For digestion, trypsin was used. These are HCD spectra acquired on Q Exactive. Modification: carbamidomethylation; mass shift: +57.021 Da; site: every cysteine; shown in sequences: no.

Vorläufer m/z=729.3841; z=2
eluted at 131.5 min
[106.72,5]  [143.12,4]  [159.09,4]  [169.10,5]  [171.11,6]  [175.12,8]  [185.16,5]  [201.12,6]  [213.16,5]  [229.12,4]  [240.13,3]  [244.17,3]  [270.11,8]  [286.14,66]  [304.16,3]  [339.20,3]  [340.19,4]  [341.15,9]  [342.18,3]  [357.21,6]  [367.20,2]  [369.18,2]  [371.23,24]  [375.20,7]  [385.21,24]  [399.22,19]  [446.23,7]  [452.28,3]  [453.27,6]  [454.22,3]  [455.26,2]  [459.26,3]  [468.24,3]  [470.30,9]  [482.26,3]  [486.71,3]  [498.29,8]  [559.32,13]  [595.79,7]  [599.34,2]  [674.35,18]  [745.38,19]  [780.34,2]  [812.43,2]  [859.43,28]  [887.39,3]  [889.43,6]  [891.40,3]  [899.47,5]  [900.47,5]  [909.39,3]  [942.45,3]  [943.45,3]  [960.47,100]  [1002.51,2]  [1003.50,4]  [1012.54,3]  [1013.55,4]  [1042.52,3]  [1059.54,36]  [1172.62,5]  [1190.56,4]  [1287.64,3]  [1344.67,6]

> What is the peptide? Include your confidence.
IGDLVTNADLAAER (secure, 99%)

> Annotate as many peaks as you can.
a2 = 143.12, b2 = 171.11, y1 = 175.12, int LV-CO = 185.16, int VT = 201.12, int LV = 213.16, int DL = 229.12, b3 = 286.14, y2 = 304.16, a4 = 371.23, y3 = 375.20, int GDLV = 385.21, b4 = 399.22, y4 = 446.23, a5 = 470.30, b5 = 498.29, y5 = 559.32, b6 = 599.34, y6 = 674.35, y7 = 745.38, y8 = 859.43, y9-H2O = 942.45, y9-NH3 = 943.45, y9 = 960.47, y10-NH3 = 1042.52, y10 = 1059.54, y11 = 1172.62, y12 = 1287.64, y13 = 1344.67

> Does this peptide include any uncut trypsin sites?
No missed cleavages.

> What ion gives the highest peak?
That peak, m/z 960.47, is y9: the last 9 residues (TNADLAAER), charge 1+.